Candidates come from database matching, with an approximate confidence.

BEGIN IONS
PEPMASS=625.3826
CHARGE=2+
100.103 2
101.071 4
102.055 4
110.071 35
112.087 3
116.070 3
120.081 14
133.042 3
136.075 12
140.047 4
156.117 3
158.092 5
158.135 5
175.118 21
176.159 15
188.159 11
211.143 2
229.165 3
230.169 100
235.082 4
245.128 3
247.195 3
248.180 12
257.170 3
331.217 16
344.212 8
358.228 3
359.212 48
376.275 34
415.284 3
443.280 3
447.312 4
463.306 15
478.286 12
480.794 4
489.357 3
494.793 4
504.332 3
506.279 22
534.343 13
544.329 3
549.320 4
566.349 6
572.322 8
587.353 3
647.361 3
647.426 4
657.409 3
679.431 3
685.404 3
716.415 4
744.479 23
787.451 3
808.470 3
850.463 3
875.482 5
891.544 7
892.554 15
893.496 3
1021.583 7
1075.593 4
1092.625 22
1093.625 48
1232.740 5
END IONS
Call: [+229.1629]-EFPLASK[+229.1629] (near certain, 99%)
Modifications: a TMT 6/10/11-plex tag on the N-terminus and a TMT 6/10/11-plex tag on K7
Molecular formula: C53[13C]8H98N10[15N]2O15
Calculated monoisotopic mass: 1248.7484 Da
Precursor error: +1.8 ppm
Intensity explained: 48%
Protein match: Inosine-5'-monophosphate dehydrogenase (NEMVEDRAFT_v1g236271, A7REY1)
Protein positions: 242-248
Protein's organism: Nematostella vectensis
Neutral mass: 1248.751 Da
Peak identities: 102.055 imm(E); 120.081 imm(F); 230.169 tag ion; 331.217 a_1; 359.212 b_1; 376.275 y_1; 463.306 y_2; 478.286 a_2; 506.279 b_2; 534.343 y_3; 647.426 y_4; 716.415 b_4; 744.479 y_5; 787.451 b_5; 891.544 y_6

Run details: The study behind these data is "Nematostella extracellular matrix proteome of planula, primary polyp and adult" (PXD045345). The material is from Nematostella vectensis. Sample details: material: decellularized mesoglea (extracellular matrix). Digested with trypsin. Acquired on Q Exactive.